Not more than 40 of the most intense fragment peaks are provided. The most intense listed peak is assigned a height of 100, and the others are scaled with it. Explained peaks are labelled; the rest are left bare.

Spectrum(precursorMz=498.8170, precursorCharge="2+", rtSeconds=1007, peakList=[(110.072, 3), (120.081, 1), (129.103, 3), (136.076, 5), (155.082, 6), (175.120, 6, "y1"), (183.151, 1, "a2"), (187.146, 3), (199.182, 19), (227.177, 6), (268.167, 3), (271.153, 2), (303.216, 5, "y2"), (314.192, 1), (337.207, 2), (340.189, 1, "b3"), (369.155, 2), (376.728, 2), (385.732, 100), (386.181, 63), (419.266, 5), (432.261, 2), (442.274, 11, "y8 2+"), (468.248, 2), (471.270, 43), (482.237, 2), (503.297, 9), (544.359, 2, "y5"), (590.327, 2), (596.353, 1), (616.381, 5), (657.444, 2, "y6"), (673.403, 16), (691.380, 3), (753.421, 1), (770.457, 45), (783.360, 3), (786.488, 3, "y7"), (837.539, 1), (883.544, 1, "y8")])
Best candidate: LPELLAGKR (90%)
Mods: none
Elemental formula: C45H81N13O12
Precursor error: +6.7 ppm
Explained intensity: 8%
Bonds covered: 6 of 8
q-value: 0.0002
Protein: DegT/DnrJ/EryC1/StrS aminotransferase family (DEACI_2050, A0A8S0W5I8)
Position in protein: 292-300
Stretches of unproven order: L5-G7

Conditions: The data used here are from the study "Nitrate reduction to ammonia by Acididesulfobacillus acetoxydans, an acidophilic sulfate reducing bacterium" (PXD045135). Taxon: Acididesulfobacillus acetoxydans. Experimental condition: strain: DSM 29876; material: cells; medium: anoxic basal medium with glycerol and yeast extract; time: mid-exponential phase; treatment: nitrate as electron acceptor (20 mM nitrate). Digested with trypsin. Acquired on Orbitrap Exploris 480 with HCD.